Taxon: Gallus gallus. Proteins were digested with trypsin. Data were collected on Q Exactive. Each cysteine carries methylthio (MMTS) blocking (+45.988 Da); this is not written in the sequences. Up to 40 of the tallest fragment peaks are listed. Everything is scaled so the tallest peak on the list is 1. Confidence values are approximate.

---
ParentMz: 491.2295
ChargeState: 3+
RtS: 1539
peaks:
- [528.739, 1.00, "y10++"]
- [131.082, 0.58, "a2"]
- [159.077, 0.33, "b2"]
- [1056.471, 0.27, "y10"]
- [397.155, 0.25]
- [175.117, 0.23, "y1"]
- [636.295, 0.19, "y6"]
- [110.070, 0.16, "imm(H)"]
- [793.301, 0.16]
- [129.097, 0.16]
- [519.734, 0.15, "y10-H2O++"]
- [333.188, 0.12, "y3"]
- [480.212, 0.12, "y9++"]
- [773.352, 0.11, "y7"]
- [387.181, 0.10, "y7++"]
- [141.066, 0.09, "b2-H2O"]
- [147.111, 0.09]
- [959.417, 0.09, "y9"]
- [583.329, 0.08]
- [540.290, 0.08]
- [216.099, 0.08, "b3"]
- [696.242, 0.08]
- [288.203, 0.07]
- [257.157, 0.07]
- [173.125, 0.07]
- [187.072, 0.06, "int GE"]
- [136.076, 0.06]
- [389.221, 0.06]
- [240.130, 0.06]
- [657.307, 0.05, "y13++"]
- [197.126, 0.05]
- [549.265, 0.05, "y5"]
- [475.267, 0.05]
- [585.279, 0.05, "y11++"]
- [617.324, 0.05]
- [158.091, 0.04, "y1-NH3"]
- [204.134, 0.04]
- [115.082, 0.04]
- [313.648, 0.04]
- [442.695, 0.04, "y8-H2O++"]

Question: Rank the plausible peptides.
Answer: SAGSIPGEHSTDSAR, very strong, 99%

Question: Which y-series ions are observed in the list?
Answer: y1, y3, y5, y6, y7, y9, y10, y11 and y13.

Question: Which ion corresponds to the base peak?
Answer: The ion observed at m/z 528.739 is y10++. It represents the last 10 residues (PGEHSTDSAR), charge 2+.

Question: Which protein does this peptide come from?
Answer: Transcription factor p65 (RELA, P98152), residues 48 to 62; the same sequence is also encoded elsewhere (other genes: 4).

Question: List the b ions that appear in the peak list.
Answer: b2 and b3.